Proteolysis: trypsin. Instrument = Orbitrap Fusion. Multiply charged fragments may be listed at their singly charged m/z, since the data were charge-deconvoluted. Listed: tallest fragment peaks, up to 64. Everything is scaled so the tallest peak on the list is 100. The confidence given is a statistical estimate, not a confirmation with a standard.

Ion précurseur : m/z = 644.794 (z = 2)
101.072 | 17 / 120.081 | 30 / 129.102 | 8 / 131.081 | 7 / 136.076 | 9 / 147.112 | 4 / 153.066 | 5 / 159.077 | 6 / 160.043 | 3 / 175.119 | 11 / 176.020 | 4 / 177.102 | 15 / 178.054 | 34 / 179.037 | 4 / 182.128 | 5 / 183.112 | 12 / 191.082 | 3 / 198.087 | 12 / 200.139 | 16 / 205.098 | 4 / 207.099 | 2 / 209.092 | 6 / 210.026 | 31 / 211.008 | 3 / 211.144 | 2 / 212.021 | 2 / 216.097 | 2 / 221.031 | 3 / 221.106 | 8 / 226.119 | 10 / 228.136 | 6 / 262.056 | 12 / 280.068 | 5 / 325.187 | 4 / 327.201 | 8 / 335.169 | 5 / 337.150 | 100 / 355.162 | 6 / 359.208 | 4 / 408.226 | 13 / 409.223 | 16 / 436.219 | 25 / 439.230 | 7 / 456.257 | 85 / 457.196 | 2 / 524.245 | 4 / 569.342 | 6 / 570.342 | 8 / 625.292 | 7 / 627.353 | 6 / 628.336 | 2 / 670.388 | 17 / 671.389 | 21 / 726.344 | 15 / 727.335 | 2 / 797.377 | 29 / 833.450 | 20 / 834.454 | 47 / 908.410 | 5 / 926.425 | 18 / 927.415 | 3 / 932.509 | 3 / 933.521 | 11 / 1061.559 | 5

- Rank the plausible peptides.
  ASGFEATTDFSR
Estimated confidence: 99%

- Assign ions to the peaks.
  175.119	y_1
409.223	y_3
524.245	y_4
625.292	y_5
726.344	y_6
797.377	y_7
926.425	y_8
159.077	b_2
216.097	b_3
355.162	y_6-NH3^2
908.410	y_8-H2O
198.087	b_3-H2O
131.081	a_2
120.081	imm. F

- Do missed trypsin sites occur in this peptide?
  It has none.

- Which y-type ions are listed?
  y1, y3, y4, y5, y6, y7 and y8.

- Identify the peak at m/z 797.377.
  m/z 797.377 is labelled y_7, which refers to the last 7 residues (ATTDFSR), charge 1+.

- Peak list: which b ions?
  b2 and b3.